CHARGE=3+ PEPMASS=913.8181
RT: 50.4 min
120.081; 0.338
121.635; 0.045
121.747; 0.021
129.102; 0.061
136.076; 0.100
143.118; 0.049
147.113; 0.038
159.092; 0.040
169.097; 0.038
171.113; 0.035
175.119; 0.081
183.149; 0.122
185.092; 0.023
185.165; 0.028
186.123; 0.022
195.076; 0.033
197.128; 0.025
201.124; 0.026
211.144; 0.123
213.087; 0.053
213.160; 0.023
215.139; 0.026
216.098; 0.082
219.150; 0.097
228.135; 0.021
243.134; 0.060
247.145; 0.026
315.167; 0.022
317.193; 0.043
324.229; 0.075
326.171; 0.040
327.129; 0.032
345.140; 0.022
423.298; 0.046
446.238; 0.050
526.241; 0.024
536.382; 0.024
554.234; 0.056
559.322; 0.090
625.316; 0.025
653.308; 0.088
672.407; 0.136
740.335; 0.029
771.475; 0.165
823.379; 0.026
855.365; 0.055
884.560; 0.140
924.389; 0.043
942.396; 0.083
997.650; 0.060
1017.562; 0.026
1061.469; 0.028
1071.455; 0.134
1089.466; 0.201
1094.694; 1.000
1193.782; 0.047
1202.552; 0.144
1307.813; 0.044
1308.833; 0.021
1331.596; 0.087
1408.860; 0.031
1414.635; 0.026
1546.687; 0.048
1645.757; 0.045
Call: AVMDHVSDSFLETNVPLLVLIEAAR
Posterior probability: 99%
Modifications: none
Molecular formula: C122H199N31O38S
Error: +0.4 ppm
Cleavages seen: 20 of 24
Order taken from the database: A1-V2, M3-H5
Fragment assignments:
175.119 y1
317.193 y3
446.238 y4
559.322 y5
672.407 y6
771.475 y7
884.560 y8
997.650 y9
1094.694 y10
1307.813 y12
1408.860 y13
171.113 b2
554.234 b5
653.308 b6
740.335 b7
855.365 b8
942.396 b9
1089.466 b10
1202.552 b11
1331.596 b12
1546.687 b14
1645.757 b15
823.379 b15²⁺
924.389 b9-H2O
1071.455 b10-H2O
1414.635 b13-H2O
143.118 a2
526.241 a5
625.316 a6
1061.469 a10
183.149 PL-CO internal
185.165 LV-CO internal
197.128 VP internal
211.144 PL internal
213.160 LV internal
215.139 LE-CO internal
216.098 TN internal
243.134 LE internal
315.167 TNV internal
324.229 PLL internal
327.129 ETN-H2O internal
345.140 ETN internal
423.298 VPLL internal
536.382 PLLVL internal
120.081 F immonium

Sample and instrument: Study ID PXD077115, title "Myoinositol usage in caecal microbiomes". The sample derives from Gallus gallus. Sample details: material: enrichment culture cell pellet from caecal digesta; treatment: 13C-labelled myo-inositol, 1 mM; dose: 1 mM; time: 8 hour incubation; medium: anaerobic minimal medium, 39 °C. Peptides were produced with trypsin as the protease. Precursors were fragmented using HCD; instrument: Q Exactive HF.